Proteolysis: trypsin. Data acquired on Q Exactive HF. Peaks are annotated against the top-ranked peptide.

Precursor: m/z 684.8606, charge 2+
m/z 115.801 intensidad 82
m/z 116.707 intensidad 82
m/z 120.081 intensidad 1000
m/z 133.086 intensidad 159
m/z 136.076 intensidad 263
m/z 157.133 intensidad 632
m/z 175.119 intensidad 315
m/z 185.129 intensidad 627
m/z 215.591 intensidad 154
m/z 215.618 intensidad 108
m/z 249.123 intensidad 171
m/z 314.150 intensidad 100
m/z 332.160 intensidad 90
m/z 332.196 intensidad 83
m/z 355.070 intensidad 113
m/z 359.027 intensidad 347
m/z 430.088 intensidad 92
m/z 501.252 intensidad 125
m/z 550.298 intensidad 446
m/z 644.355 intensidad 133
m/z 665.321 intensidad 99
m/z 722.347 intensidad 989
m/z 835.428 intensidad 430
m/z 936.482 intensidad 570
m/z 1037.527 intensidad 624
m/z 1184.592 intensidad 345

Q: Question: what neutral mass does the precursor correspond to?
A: Subtract 1.00728 from the m/z and multiply the result by 2: 1367.707 Da.

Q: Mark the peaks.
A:
F immonium	120.081
a2	157.133
y1	175.119
b2	185.129
internal FT	249.123
b3	332.196
y4	550.298
y5	665.321
y6	722.347
y7	835.428
y8	936.482
y9	1037.527
y10	1184.592

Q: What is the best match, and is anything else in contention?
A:
- ALFTTLGDVFER, probability 99%

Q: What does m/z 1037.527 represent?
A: You are looking at y9 at m/z 1037.527, which corresponds to the last 9 residues (TTLGDVFER), charge 1+.

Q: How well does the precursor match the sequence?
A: The m/z should be 684.8615 in theory, so the error is -1.4 ppm.

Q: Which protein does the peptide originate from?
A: Deleted in malignant brain tumors 1 protein (DMBT1, A0A2B4S8Z0), residues 307 to 318.

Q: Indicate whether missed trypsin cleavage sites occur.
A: Missed sites: 0.